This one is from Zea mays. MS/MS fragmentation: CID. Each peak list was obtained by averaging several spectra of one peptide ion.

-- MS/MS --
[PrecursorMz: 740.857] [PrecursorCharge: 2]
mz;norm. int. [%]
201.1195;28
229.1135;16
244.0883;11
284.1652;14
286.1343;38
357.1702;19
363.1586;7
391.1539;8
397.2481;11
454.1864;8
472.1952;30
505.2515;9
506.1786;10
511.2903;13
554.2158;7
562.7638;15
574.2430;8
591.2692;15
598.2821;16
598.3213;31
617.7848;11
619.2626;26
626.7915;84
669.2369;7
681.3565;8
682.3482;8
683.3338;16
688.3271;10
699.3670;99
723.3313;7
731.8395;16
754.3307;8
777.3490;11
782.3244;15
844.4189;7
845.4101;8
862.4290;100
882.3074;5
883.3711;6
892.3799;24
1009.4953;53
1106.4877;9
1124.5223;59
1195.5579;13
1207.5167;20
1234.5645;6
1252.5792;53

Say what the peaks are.
y2 +HK 284.1652
y3 +L 397.2481
y4 +N 511.2903
y5 +S 598.3213
y6 +T 699.3670
y7 +Y 862.4290
y8 +F 1009.4953
y8 2+ 505.2515
y9 +D 1124.5223
y9 2+ 562.7638
y10 +A 1195.5579
y10 2+ 598.2821
y11 +G 1252.5792
y11 2+ 626.7915
y12 2+ +I 683.3338
b2 +DI 229.1135
b3 +G 286.1343
b4 +A 357.1702
b5 +D 472.1952
b6 +F 619.2626
b7 +Y 782.3244
b8 +T 883.3711
y6-H2O 681.3565
y6-NH3 682.3482
y7-H2O 844.4189
y7-NH3 845.4101
y11-H2O 1234.5645
y11-H2O 2+ 617.7848
b5-H2O 454.1864
a2 201.1195
a6 591.2692
a7 754.3307
prec-H2O 2+ 731.8395
int. GAD 244.0883
int. GADF 391.1539

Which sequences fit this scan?
DIGADFYTSNLHK - almost certain, 99%

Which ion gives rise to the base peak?
At m/z 862.4290 the ion is y7, which denotes the last 7 residues (YTSNLHK), charge 1+.